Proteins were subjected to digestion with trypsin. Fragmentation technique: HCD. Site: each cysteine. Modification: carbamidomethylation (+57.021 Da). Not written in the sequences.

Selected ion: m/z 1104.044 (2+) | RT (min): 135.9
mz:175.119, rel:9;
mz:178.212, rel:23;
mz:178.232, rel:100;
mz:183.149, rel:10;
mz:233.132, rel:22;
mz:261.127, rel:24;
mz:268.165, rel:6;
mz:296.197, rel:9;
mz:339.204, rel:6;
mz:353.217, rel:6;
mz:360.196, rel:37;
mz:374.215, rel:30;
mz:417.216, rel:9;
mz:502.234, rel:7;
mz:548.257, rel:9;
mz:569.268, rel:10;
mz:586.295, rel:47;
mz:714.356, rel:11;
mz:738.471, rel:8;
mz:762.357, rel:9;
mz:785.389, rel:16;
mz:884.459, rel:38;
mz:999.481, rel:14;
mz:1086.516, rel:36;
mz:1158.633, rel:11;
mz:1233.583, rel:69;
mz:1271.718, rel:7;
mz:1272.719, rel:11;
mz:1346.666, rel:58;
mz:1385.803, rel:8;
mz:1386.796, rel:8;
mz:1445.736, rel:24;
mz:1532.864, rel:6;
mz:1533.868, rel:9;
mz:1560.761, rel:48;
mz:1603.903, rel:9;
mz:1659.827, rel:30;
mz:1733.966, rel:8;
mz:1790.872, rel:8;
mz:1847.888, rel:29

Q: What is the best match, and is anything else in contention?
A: M(ox)LVGMVDVIFSDVAQPDQAR
How sure: 99%
Other possibilities: none

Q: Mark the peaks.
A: 175.119 is y1, 374.215 is y3, 586.295 is y5, 714.356 is y6, 785.389 is y7, 884.459 is y8, 999.481 is y9, 1086.516 is y10, 1233.583 is y11, 1346.666 is y12, 1445.736 is y13, 1560.761 is y14, 1659.827 is y15, 1790.872 is y16, 1847.888 is y17, 261.127 is b2, 360.196 is b3, 417.216 is b4, 548.257 is b5, 762.357 is b7, 569.268 is y5-NH3, 296.197 is b3-CH4SO, 353.217 is b4-CH4SO, 233.132 is a2

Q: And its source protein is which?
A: rRNA 2'-O-methyltransferase fibrillarin 1 (FIB1, Q9FEF8), residues 209 to 228; number of other genes with the same peptide: 4.

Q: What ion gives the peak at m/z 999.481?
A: That's y9 at m/z 999.481, in other words the last 9 residues (DVAQPDQAR), charge 1+.

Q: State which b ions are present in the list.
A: b2, b3, b4, b5 and b7.

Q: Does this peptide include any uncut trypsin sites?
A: No missed sites.